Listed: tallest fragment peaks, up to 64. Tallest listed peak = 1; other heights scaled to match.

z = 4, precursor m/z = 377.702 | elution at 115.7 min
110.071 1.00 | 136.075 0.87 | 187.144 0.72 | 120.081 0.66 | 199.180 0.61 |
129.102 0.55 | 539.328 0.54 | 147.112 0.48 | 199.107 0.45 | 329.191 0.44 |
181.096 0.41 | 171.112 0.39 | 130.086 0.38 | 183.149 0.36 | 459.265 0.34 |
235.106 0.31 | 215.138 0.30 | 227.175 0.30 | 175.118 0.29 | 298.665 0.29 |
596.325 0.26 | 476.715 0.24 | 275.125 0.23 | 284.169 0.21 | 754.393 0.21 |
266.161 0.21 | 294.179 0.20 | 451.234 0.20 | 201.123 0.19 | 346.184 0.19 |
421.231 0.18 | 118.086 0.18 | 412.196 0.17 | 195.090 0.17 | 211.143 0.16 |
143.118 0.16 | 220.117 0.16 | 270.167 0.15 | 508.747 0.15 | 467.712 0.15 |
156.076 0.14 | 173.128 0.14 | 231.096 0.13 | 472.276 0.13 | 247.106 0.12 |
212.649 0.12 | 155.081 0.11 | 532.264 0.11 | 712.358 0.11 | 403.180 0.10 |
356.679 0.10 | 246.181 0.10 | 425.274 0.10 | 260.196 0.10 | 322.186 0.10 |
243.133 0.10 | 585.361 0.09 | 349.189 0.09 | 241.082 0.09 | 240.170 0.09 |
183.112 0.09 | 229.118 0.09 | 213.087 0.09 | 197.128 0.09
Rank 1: IIPTLEEYQHHK (99%)
Modified residues: none
Explained intensity: 37%
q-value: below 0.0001
Fragment ions: 110.071 H immonium, 136.075 Y immonium, 199.180 a2, 129.102 y1-H2O, 147.112 y1, 130.086 y1-NH3, 227.175 b2, 476.715 y7-H2O^2+, 284.169 y2, 754.393 precursor^2+, 266.161 y2-H2O, 421.231 y3, 412.196 y6-H2O^2+, 532.264 y4-NH3, 712.358 y5, 403.180 int. QHH, 356.679 y5^2+, 425.274 b4

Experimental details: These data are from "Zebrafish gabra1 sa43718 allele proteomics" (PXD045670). The origin of the sample is Danio rerio. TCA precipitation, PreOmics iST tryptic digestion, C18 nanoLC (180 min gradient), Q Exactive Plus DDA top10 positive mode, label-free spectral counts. The sample: material: whole brain homogenate. The protein sample was treated with trypsin for digestion.